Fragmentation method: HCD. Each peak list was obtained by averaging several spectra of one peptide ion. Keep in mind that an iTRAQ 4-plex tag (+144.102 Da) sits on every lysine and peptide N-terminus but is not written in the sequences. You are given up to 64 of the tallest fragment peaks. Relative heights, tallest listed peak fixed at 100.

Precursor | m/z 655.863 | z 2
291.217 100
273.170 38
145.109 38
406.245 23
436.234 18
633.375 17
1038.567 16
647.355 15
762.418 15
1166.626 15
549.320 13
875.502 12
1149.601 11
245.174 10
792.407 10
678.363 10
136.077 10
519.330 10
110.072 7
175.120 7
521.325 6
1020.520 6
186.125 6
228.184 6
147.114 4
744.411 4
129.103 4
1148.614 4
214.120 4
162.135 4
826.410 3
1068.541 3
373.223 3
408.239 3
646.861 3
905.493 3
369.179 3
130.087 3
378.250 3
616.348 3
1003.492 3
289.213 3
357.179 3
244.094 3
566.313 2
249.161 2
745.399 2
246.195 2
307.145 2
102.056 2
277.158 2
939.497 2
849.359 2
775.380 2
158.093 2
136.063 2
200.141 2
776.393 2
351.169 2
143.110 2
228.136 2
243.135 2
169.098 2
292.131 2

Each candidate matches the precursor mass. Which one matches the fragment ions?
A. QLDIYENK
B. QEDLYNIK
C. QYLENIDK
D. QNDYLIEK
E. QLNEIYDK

Option C: QYLENIDK.

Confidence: 99%
Fragment annotation: 291.217 (y1), 406.245 (y2), 519.330 (y3), 633.375 (y4), 762.418 (y5), 875.502 (y6), 1038.567 (y7), 273.170 (b1), 436.234 (b2), 549.320 (b3), 678.363 (b4), 792.407 (b5), 905.493 (b6), 1020.520 (b7), 616.348 (y4-NH3), 744.411 (y5-H2O), 775.380 (b5-NH3), 1003.492 (b7-NH3), 245.174 (a1), 408.239 (a2), 521.325 (a3), 646.861 (precursor-H2O^2), 647.355 (precursor-NH3^2), 200.141 (internal-NI-CO), 228.136 (internal-NI), 243.135 (internal-LE), 244.094 (internal-EN), 249.161 (internal-YL-CO), 277.158 (internal-YL), 357.179 (internal-LEN), 102.056 (E immonium), 136.077 (Y immonium), 145.109 (whole tag), 776.393 (b5-NH3 isotope)